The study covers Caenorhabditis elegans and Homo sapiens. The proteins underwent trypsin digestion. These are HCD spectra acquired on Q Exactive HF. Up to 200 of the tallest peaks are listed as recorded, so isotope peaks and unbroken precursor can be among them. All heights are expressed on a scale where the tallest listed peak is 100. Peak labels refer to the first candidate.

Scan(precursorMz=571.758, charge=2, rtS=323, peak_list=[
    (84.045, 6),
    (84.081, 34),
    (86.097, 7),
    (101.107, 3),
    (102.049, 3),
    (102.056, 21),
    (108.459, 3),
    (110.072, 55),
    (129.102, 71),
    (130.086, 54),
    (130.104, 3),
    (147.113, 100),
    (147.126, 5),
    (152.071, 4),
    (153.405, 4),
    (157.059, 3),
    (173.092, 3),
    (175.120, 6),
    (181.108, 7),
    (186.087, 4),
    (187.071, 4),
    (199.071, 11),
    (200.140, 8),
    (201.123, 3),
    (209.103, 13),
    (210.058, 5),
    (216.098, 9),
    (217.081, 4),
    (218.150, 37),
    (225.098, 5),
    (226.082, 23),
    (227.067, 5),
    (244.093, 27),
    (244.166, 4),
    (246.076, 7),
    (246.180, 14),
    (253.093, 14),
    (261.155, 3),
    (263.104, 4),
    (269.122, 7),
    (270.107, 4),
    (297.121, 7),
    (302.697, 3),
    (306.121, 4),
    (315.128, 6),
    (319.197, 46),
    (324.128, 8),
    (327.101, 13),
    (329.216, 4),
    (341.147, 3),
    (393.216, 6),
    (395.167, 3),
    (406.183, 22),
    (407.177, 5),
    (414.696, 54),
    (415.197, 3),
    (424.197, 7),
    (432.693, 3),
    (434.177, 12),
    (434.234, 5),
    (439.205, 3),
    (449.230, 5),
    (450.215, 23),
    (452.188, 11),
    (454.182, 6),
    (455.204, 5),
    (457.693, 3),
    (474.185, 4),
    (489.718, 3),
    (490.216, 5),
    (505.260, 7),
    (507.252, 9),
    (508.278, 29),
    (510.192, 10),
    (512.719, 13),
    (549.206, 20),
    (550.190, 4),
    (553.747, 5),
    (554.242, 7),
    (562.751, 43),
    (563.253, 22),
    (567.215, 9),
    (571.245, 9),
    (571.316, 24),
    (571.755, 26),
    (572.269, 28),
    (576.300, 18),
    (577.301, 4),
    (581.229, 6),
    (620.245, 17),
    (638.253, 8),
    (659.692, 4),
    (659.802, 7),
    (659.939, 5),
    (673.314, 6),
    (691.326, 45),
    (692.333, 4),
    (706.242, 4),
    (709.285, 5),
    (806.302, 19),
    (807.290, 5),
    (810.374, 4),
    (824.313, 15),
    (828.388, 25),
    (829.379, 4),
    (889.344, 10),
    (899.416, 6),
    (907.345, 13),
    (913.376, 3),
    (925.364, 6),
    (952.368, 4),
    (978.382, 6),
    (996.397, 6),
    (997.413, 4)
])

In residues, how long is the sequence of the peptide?
The peptide is 11 residues long.

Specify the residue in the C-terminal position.
Lysine (K).

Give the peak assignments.
- y1 +K, 147.113
- y2 +A, 218.150
- y3 +T, 319.197
- y5 +AD, 505.260
- y6 +A, 576.300
- y7 +D, 691.326
- y8 +H, 828.388
- y8 2+, 414.696
- y9 +A, 899.416
- y9 2+, 450.215
- b2 +EN, 244.093
- b3 +A, 315.128
- b4 +H, 452.188
- b5 +D, 567.215
- b6 +A, 638.253
- b7 +A, 709.285
- b8 +D, 824.313
- b9 +T, 925.364
- b10 +A, 996.397
- y1-H2O, 129.102
- y1-NH3, 130.086
- y2-H2O, 200.140
- y2-NH3, 201.123
- y7-H2O, 673.314
- y8-H2O, 810.374
- y8-NH3 2+, 406.183
- b2-H2O, 226.082
- b2-NH3, 227.067
- b3-H2O, 297.121
- b4-H2O, 434.177
- b5-H2O, 549.206
- b5-NH3, 550.190
- b6-H2O, 620.245
- b8-H2O, 806.302
- b8-NH3, 807.290
- b9-H2O, 907.345
- b9-H2O 2+, 454.182
- b10-H2O, 978.382
- a1, 102.056
- a2, 216.098
- a4, 424.197
- prec-H2O 2+, 562.751
- prec 2+, 571.755
- internal-TA, 173.092
- internal-AH-CO, 181.108
- internal-NA, 186.087
- internal-DA, 187.071
- internal-DT-H2O, 199.071
- internal-AH, 209.103
- internal-DT, 217.081
- internal-HD-CO, 225.098
- internal-HD, 253.093
- internal-AHD, 324.128
- internal-AHDA, 395.167
- Imm-E-H2O, 84.045
- Imm-K-NH3, 84.081
- Imm-K, 101.107
- Imm-H, 110.072
- y1-H2O 13C, 130.104
- y8 2+ 13C, 415.197
- prec-H2O 2+ 13C, 563.253
- y6 13C, 577.301
- y7 13C, 692.333

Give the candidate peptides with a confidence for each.
1) ENAHDAADTAK | 0.99

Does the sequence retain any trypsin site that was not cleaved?
It has none.